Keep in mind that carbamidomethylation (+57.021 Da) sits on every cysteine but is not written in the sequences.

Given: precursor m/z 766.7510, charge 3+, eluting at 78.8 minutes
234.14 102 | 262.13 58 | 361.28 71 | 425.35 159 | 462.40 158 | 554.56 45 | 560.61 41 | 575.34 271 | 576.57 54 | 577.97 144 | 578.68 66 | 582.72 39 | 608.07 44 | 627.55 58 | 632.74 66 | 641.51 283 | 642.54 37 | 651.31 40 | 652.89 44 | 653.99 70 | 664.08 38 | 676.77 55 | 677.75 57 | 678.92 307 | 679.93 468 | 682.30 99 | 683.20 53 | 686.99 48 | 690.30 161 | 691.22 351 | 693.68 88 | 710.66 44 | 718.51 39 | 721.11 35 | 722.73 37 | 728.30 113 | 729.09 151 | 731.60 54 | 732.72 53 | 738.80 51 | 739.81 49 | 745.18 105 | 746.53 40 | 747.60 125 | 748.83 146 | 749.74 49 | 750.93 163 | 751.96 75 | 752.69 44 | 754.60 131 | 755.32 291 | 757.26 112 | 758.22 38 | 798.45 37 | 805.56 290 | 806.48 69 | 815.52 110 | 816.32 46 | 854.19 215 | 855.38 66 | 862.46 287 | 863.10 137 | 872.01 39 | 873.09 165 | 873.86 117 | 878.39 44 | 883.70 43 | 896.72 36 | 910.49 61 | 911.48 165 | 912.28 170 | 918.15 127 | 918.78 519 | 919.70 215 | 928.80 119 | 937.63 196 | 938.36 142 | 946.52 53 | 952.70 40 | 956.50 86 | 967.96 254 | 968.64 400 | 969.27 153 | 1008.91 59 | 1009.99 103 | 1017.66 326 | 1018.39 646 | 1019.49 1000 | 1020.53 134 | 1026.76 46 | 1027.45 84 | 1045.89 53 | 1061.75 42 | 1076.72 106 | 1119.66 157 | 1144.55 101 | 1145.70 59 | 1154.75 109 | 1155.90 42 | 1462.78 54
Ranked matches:
1. NFYEDEK(+6)LVHVIDDIPLVK(+6) [very strong, 99%]
Mods: a heavy SILAC label on K7 and a heavy SILAC label on K19; Chemical formula: C94[13C]12H164N24O32; Monoisotopic mass: 2297.2346 Da; Error: -1.5 ppm; Bond coverage: 14 of 18; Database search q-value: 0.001; Stretches of unproven order: K7-L8, L17-K19
Peak identities:
a2 or y2-H2O: 234.14
b2: 262.13
b3: 425.35
y4: 462.40
y5: 575.34
y10(2+): 577.97
y11(2+): 627.55
b10(2+): 641.51
b5-H2O: 651.31
y17(3+): 679.93
b11(2+): 691.22
y18(3+): 729.09
b12(2+): 747.60
y13(2+): 750.93
b6: 798.45
y7: 805.56
y7+i: 806.48
y14(2+): 815.52
b14(2+): 862.46
y15(2+): 873.09
y8: 918.78
y8+i: 919.70
y16-H2O(2+): 928.80
y16(2+): 937.63
b16(2+): 967.96
y9: 1017.66
y17(2+): 1019.49
b8-H2O: 1027.45
b9: 1144.55
b9+i: 1145.70
y10: 1154.75
y10+i: 1155.90

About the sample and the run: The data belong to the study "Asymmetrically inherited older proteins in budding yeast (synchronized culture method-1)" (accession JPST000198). Taxon: Saccharomyces cerevisiae. The sample: material: daughter cells; treatment: alpha-factor synchronization; time: one cell cycle after G1 release; fraction: fraction 4. Protein cleavage by trypsin. Instrument of acquisition: LTQ Orbitrap. Low-resolution MS/MS; allow 0.5 m/z on fragment masses.